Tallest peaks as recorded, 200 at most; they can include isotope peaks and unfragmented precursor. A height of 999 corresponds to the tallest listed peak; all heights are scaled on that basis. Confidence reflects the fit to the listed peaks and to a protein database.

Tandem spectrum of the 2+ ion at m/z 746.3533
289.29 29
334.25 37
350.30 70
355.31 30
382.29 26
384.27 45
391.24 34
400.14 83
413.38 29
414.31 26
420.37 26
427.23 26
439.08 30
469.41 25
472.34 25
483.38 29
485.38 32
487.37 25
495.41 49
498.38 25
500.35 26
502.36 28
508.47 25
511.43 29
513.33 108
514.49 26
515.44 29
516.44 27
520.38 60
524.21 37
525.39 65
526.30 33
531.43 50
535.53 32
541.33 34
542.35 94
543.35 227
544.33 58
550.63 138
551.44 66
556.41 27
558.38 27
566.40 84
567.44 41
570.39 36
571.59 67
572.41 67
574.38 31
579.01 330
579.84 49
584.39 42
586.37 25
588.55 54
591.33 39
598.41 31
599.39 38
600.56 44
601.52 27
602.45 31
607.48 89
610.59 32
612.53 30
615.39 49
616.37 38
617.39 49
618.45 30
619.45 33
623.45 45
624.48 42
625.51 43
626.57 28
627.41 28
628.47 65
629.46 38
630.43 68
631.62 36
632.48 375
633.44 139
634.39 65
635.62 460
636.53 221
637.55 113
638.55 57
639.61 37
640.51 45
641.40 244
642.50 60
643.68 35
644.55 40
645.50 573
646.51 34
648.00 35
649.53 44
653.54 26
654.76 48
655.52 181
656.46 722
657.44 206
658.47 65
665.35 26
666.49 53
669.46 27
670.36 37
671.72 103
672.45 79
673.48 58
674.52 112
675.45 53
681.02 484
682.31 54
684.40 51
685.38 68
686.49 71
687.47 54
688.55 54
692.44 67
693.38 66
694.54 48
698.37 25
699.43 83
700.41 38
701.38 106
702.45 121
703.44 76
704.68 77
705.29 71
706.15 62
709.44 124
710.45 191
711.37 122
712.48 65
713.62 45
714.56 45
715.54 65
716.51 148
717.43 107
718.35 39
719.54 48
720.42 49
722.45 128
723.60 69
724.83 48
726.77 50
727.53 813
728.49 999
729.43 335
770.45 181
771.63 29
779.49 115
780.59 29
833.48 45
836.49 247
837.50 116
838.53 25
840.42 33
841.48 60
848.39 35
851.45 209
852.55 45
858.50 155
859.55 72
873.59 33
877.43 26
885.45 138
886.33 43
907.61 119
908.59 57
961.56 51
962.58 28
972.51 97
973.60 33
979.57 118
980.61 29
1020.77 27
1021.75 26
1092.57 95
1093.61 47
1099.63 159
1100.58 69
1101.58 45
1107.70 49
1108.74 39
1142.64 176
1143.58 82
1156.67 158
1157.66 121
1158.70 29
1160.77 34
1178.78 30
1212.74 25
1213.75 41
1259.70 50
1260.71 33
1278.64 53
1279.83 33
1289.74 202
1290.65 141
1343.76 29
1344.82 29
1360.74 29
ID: AAAGELQEDSGLM[+15.9949]AL - 0.90
Calculated mass: 1490.6923 Da | Share of listed intensity explained: 16% | Bond coverage: 10 of 14 | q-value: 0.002 | Taxon: Homo sapiens | Precursor neutral mass: 1490.692 Da | Order not fixed by the main ion series: G4-E5, G11-L12
Identified fragments: 350.30 y3, 520.38 y5, 607.48 y6, 722.45 y7, 851.45 y8, 979.57 y9, 1092.57 y10, 1278.64 y12, 400.14 b5, 513.33 b6, 641.40 b7, 770.45 b8, 885.45 b9, 972.51 b10, 1142.64 b12, 1289.74 b13, 1360.74 b14, 833.48 y8-18, 382.29 b5-18, 485.38 a6, 514.49 b6 isotope, 642.50 b7 isotope, 723.60 y7 isotope, 771.63 b8 isotope, 852.55 y8 isotope, 886.33 b9 isotope, 973.60 b10 isotope, 980.61 y9 isotope, 1093.61 y10 isotope, 1143.58 b12 isotope, 1279.83 y12 isotope, 1290.65 b13 isotope

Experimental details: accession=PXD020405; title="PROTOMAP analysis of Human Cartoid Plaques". Species sampled: Homo sapiens. Peptides were generated by digestion with trypsin. Fragmentation: CID. Fragment masses are of low resolution, good to about 0.5 m/z.